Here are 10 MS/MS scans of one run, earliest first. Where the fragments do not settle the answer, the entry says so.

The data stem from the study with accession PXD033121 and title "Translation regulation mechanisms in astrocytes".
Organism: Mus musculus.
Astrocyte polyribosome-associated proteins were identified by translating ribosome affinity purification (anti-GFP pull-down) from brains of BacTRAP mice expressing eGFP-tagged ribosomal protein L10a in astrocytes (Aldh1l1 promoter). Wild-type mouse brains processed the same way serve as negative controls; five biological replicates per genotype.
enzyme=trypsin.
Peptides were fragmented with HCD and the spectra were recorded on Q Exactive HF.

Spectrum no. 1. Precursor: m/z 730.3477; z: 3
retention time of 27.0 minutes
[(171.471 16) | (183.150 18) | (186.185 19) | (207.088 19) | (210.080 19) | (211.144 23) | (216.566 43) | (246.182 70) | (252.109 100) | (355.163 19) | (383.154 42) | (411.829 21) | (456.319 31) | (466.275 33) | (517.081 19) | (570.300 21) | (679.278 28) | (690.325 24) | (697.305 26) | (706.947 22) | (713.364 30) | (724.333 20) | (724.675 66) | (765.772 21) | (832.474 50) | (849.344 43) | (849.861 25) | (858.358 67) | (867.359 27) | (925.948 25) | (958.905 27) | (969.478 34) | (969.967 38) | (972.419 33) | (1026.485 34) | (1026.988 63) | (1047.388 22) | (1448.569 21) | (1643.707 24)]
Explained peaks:
- 246.182: y2+
- 456.319: y4+
- 832.474: y8+
- 925.948: y16++
- 969.478: y17++
- 1026.485: y18++
- 252.109: b2+
- 679.278: b11++
- 867.359: b15++
- 972.419: b17++
- 1047.388: b9-NH3+
- 858.358: b15-H2O++
- 724.333: prec-H2O+++
- 724.675: prec-NH3+++
- 183.150: PI-CO internal
- 211.144: PI internal
- 1026.988: y18++ iso1
Hits: {"HNSYTC[Carbamidomethyl]EATHK[Formyl]TSTSPIVK": "outside chance, 25%", "HNSYTC[Carbamidomethyl]EAT[Formyl]HKTSTSPIVK": "outside chance, 5%", "HNSYT[Formyl]C[Carbamidomethyl]EATHKTSTSPIVK": "outside chance, 5%"}
Localization is not certain.

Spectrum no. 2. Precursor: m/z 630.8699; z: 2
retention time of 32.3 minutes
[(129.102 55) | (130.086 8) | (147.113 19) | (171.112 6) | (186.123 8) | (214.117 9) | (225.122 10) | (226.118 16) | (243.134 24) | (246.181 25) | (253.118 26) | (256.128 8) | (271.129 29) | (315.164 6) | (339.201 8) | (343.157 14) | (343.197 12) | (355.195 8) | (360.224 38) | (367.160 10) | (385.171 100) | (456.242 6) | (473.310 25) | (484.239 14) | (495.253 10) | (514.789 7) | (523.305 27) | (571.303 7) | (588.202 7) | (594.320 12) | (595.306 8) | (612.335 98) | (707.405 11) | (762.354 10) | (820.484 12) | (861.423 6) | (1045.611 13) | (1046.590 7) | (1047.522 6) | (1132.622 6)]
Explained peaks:
- 147.113: y1+
- 495.253: y4+
- 594.320: y5+
- 707.405: y6+
- 820.484: y7+
- 1045.611: y9+
- 523.305: y9++
- 1132.622: y10+
- 129.102: y1-H2O+
- 130.086: y1-NH3+
- 315.164: y3-NH3+
- 514.789: y9-NH3++
Hits: {"KSPQLLVYNAK": "secure, 99%"}
Formula: C58H97N15O16 | Stretches of unproven order: P3-Q4, Y8-A10

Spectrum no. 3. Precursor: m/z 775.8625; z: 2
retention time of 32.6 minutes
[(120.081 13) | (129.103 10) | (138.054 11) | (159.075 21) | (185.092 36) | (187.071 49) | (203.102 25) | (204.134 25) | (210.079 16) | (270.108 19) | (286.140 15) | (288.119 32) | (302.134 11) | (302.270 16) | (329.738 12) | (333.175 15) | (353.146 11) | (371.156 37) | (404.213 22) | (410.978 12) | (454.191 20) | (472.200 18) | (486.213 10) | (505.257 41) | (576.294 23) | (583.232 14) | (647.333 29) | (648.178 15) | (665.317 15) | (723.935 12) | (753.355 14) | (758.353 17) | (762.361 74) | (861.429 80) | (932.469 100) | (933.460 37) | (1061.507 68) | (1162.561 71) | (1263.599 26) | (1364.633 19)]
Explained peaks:
- 333.175: y2+
- 404.213: y3+
- 505.257: y4+
- 576.294: y5+
- 647.333: y6+
- 762.361: y7+
- 861.429: y8+
- 932.469: y9+
- 1061.507: y10+
- 1162.561: y11+
- 1263.599: y12+
- 1364.633: y13+
- 187.071: b2+
- 288.119: b3+
- 129.103: y1-H2O+
- 270.108: b3-H2O+
- 371.156: b4-H2O+
- 472.200: b5-H2O+
- 159.075: a2+
- 185.092: TT-H2O internal
- 203.102: TT internal
- 286.140: AVD internal
- 302.134: TEA internal
Hits: {"GETTTEAVDAATAE[Carbamidomethyl]K": "uncertain, 60%", "GETTTEAVDAATAEK[Carbamidomethyl]": "outside chance, 15%"}
Localization is not certain.

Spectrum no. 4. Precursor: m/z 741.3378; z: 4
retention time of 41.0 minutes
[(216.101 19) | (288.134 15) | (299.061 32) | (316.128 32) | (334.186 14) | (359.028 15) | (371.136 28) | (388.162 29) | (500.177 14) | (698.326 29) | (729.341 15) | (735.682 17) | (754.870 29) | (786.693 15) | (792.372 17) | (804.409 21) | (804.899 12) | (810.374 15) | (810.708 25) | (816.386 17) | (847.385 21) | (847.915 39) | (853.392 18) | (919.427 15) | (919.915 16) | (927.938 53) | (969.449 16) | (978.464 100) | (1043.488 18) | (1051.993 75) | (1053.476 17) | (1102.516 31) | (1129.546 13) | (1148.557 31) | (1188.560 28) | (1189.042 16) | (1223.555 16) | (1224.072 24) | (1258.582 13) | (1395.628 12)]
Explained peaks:
- 1129.546: y9+
- 1258.582: y10+
- 1395.628: y11+
- 698.326: y11++
- 754.870: y12++
- 804.409: y13++
- 847.915: y14++
- 927.938: y15++
- 978.464: y16++
- 1051.993: y17++
- 1102.516: y18++
- 792.372: y20+++
- 1223.555: y21++
- 388.162: b3+
- 919.427: y15-NH3++
- 969.449: y16-H2O++
- 1043.488: y17-NH3++
- 371.136: b3-NH3+
- 500.177: b4-NH3+
- 288.134: WE-CO internal
- 316.128: WE internal
Hits: {"SNWEAGNTFTC[Carbamidomethyl]SVLHEGLHNHHTE[Carbamidomethyl]K": "outside chance, 20%", "SNWEAGNTFTC[Carbamidomethyl]SVLHEGLHNH[Carbamidomethyl]HTEK": "outside chance, 15%", "SNWEAGNTFTC[Carbamidomethyl]SVLHEGLHNHH[Carbamidomethyl]TEK": "outside chance, 15%", "SNWEAGNTFTC[Carbamidomethyl]SVLHEGLH[Carbamidomethyl]NHHTEK": "outside chance, 15%"}
Localization is not certain.

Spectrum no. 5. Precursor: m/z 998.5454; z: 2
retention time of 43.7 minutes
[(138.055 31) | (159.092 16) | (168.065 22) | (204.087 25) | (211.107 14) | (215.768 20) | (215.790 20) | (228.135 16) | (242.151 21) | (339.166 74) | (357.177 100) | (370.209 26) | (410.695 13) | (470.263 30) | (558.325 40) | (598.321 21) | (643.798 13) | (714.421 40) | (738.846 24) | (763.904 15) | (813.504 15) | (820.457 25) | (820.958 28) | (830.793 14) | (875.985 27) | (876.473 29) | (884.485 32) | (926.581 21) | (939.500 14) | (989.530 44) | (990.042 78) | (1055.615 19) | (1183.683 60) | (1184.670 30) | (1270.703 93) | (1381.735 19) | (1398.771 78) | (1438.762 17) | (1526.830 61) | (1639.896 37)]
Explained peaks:
- 558.325: y6+
- 714.421: y7+
- 813.504: y8+
- 926.581: y9+
- 1055.615: y10+
- 1183.683: y12+
- 1270.703: y13+
- 1398.771: y14+
- 1526.830: y15+
- 763.904: y15++
- 1639.896: y16+
- 820.457: y16++
- 884.485: y17++
- 357.177: b3+
- 470.263: b4+
- 598.321: b5+
- 1438.762: b13+
- 1381.735: y14-NH3+
- 875.985: y17-NH3++
- 211.107: b2-H2O+
- 339.166: b3-H2O+
- 989.530: prec-H2O++
- 990.042: prec-NH3++
- 228.135: VQ internal
- 242.151: QL internal
- 370.209: QLQ internal
- 820.958: y16++ iso1
Hits: {"Q[Deamidated]VQLQQSGAELVRPGASVK": "probable, 95%"}
Formula: C85H146N26O29 | Stretches of unproven order: Q1-V2, G8-A9, P14-K19

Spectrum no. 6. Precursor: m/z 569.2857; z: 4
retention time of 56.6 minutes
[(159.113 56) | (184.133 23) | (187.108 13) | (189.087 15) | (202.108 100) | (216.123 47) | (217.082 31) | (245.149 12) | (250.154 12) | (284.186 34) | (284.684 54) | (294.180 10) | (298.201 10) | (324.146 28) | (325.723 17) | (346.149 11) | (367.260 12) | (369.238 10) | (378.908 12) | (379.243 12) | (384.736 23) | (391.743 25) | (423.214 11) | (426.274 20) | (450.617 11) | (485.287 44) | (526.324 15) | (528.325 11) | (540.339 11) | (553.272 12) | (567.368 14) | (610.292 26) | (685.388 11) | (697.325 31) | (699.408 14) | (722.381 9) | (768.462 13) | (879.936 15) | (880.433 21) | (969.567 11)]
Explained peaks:
- 294.180: y2+
- 722.381: y6+
- 879.936: y14++
- 187.108: b2+
- 159.113: a2+
- 880.433: y14++ iso1
Hits: {"SVSELPIM[Oxidation]HQDWLNGKEFK": "outside chance, 30%", "SVSELPIMHQDW[Oxidation]LNGKEFK": "outside chance, 5%"}
Localization is not certain.

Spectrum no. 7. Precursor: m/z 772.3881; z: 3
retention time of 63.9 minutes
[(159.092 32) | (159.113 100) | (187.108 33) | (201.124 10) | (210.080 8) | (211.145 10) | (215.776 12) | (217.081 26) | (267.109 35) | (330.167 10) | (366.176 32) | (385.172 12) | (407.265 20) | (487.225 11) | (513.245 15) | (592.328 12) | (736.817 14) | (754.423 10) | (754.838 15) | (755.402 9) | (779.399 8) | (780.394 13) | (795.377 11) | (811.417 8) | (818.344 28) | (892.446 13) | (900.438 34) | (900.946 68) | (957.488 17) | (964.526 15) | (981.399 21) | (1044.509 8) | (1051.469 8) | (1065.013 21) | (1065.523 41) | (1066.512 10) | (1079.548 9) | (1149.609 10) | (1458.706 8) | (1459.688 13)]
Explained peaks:
- 779.399: y6+
- 1458.706: y11+
- 795.377: y12++
- 900.438: y14++
- 1065.013: y17++
- 187.108: b2+
- 385.172: b4-H2O+
- 159.113: a2+
- 159.092: imm. W
- 900.946: y14++ iso1
- 1065.523: y17++ iso1
Hits: {"SVSELPIMHQDWLNGKE[Carbamidomethyl]FK": "outside chance, 25%", "SVSELPIMHQDWLNGK[Carbamidomethyl]EFK": "outside chance, 15%"}
Localization is not certain.

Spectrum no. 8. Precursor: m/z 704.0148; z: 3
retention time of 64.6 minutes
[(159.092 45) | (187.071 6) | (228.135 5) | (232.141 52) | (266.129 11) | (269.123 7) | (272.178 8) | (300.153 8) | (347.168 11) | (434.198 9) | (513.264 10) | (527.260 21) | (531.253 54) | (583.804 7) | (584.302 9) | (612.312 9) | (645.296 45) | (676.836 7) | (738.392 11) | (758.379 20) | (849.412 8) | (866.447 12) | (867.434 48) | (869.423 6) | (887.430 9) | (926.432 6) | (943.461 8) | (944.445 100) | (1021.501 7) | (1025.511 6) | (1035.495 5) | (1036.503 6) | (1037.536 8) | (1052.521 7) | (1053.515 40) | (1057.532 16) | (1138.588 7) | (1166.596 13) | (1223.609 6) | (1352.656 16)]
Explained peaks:
- 1166.596: y10+
- 583.804: y10++
- 1223.609: y11+
- 612.312: y11++
- 1352.656: y12+
- 676.836: y12++
- 943.461: b9+
- 869.423: b8-NH3+
- 926.432: b9-NH3+
- 887.430: b16-NH3++
- 584.302: y10++ iso1
Hits: {"TPRSESVEGFLSPSRC[Carbamidomethyl]GSR as its M+1 isotope": "uncertain, 60%"}

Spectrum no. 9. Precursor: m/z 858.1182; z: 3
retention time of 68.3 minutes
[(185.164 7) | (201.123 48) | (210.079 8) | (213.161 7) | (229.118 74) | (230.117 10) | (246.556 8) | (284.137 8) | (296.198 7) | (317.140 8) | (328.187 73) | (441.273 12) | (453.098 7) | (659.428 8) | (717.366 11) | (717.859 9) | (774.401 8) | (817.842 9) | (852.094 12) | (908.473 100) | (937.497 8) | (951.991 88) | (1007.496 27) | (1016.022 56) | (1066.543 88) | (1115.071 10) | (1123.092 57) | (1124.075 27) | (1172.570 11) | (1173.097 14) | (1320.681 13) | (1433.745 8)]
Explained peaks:
- 1433.745: y13+
- 717.366: y13++
- 908.473: y17++
- 951.991: y18++
- 1016.022: y19++
- 1066.543: y20++
- 1123.092: y21++
- 229.118: b2+
- 328.187: b3+
- 441.273: b4+
- 317.140: y2-H2O+
- 1007.496: y19-NH3++
- 201.123: a2+
- 185.164: IV-CO internal
- 213.161: IV internal
Hits: {"DIVLTQSPATLSVTPGDRVSLSC[Carbamidomethyl]R": "probable, 90%"}
Formula: C108H186N32O38S | Stretches of unproven order: D1-I2, P8-L11, S12-R24

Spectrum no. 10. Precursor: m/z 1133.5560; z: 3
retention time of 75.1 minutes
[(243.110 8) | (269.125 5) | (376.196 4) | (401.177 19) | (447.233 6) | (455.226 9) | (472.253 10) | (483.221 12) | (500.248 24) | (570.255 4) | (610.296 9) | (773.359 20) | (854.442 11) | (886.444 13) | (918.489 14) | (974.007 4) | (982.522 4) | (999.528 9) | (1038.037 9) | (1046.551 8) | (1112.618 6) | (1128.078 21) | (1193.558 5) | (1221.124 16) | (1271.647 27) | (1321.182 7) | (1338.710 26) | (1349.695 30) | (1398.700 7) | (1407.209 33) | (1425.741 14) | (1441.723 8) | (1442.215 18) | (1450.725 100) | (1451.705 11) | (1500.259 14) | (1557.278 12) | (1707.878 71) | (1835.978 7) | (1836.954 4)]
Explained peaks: no ion series assigned
Hits: {"AGERARALEAALAFYTMLSEAGAC[Carbamidomethyl]GLWVEEK[Formyl]": "outside chance, 20%", "RLLDGEAQGDGLEESLFVTDSKSQAQSTDSSK": "outside chance, 10%"}